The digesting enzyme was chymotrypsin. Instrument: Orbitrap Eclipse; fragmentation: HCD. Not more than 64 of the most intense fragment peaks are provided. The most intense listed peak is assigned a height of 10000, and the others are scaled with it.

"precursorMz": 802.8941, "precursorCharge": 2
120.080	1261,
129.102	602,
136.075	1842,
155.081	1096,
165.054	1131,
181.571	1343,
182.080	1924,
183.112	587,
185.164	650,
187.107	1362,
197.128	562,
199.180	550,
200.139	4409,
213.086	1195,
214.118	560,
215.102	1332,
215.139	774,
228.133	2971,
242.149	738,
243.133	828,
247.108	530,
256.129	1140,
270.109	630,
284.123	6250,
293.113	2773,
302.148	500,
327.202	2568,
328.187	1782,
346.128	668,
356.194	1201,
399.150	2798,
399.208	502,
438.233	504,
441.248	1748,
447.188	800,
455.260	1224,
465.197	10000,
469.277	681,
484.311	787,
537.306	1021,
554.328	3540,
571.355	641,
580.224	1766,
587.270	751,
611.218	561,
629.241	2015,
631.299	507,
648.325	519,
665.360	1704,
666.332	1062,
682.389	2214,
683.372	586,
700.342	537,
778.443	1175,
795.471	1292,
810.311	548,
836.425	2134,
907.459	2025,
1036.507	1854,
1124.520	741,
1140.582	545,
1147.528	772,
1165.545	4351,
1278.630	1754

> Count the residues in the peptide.
The peptide is 14 residues long.

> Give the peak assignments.
465.197 -> y4 | 284.123 -> int PGE | 200.139 -> a2 | 554.328 -> b5 | 228.133 -> b2 | 399.150 -> int EDPG | 293.113 -> y2-H2O | 327.202 -> b3 | 682.389 -> b6 | 182.080 -> y1 | 136.075 -> Imm-Y | 580.224 -> y5 | 441.248 -> b4 | 665.360 -> b6-NH3 | 795.471 -> b7 | 455.260 -> int VNLQ | 356.194 -> int NLQ | 213.086 -> int DP | 778.443 -> b7-NH3 | 155.081 -> int PG | 537.306 -> b5-NH3 | 447.188 -> y4-H2O | 215.139 -> int IT | 242.149 -> int LQ | 469.277 -> int NLQI | 270.109 -> int DPG | 197.128 -> int IT-H2O | 214.118 -> int VN | 810.311 -> y7 | 1140.582 -> b10

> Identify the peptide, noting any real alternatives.
NIVNLQITEDPGEY (confident, 99%)

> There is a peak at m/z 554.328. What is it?
The peak at m/z 554.328 is the ion b5, which here means the first 5 residues (NIVNL), charge 1+.

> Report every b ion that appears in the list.
b2, b3, b4, b5, b6, b7 and b10.

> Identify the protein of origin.
Neuroplastin (NPTN, Q9Y639), residues 301 to 314.

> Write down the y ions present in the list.
y1, y4, y5 and y7.